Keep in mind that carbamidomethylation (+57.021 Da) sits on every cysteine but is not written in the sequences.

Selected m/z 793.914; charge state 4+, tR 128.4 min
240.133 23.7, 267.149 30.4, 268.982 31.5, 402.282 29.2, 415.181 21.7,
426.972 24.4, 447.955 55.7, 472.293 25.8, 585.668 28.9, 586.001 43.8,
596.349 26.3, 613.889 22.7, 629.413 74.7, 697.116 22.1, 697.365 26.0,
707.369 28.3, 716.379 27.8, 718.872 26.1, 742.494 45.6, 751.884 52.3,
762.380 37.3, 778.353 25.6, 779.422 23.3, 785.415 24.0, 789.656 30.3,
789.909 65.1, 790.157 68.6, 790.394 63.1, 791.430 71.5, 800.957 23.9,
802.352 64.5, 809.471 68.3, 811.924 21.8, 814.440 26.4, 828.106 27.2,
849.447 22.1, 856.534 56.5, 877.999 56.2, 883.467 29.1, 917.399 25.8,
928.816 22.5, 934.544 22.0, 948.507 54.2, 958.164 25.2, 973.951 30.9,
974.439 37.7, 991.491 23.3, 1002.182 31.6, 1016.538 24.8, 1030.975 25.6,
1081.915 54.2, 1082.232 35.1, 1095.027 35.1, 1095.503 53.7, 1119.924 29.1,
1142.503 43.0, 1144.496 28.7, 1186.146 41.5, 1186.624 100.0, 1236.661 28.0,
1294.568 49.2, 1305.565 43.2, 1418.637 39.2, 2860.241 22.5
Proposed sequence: VAMSHFEPNEYIHYDLLEKNINIVRK, probability 90%
PTMs: none | Elemental formula: C144H222N38O41S | Share of listed intensity explained: 41% | Cleavages seen: 12 of 25 | From protein: Aconitate hydratase, mitochondrial (ACO2, Q99798) | Residues: 32-57 | Neutral mass: 3171.627 Da | Residues the ladder does not order: V1-S4, H5-E7, P8-E10, Y14-D15, L17-K19, N22-I23, V24-K26
Marked peaks:
240.133 23.7 <unknown>, 267.149 30.4 <unknown>, 268.982 31.5 <unknown>, 402.282 29.2 <y3>, 415.181 21.7 <unknown>,
426.972 24.4 <unknown>, 447.955 55.7 <unknown>, 472.293 25.8 <unknown>, 585.668 28.9 <y14+++>, 586.001 43.8 <y14+++ isotope>,
596.349 26.3 <unknown>, 613.889 22.7 <y10++>, 629.413 74.7 <y5>, 697.116 22.1 <unknown>, 697.365 26.0 <unknown>,
707.369 28.3 <unknown>, 716.379 27.8 <unknown>, 718.872 26.1 <unknown>, 742.494 45.6 <y6>, 751.884 52.3 <unknown>,
762.380 37.3 <unknown>, 778.353 25.6 <b13++>, 779.422 23.3 <unknown>, 785.415 24.0 <unknown>, 789.656 30.3 <parent-NH3++++>,
789.909 65.1 <parent-NH3++++ isotope>, 790.157 68.6 <parent-NH3++++ 2nd isotope>, 790.394 63.1 <unknown>, 791.430 71.5 <unknown>, 800.957 23.9 <y13-NH3++>,
802.352 64.5 <b7>, 809.471 68.3 <y13++>, 811.924 21.8 <unknown>, 814.440 26.4 <unknown>, 828.106 27.2 <unknown>,
849.447 22.1 <unknown>, 856.534 56.5 <y7>, 877.999 56.2 <y14++>, 883.467 29.1 <unknown>, 917.399 25.8 <b15++>,
928.816 22.5 <y22+++>, 934.544 22.0 <y15++>, 948.507 54.2 <unknown>, 958.164 25.2 <unknown>, 973.951 30.9 <b16++>,
974.439 37.7 <unknown>, 991.491 23.3 <unknown>, 1002.182 31.6 <unknown>, 1016.538 24.8 <unknown>, 1030.975 25.6 <unknown>,
1081.915 54.2 <unknown>, 1082.232 35.1 <unknown>, 1095.027 35.1 <unknown>, 1095.503 53.7 <unknown>, 1119.924 29.1 <unknown>,
1142.503 43.0 <b10>, 1144.496 28.7 <unknown>, 1186.146 41.5 <y19++>, 1186.624 100.0 <unknown>, 1236.661 28.0 <unknown>,
1294.568 49.2 <unknown>, 1305.565 43.2 <b11>, 1418.637 39.2 <b12>, 2860.241 22.5 <unknown>

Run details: Species listed for the study: Homo sapiens and Mus musculus. The protease here was trypsin. Instrument used: Q Exactive.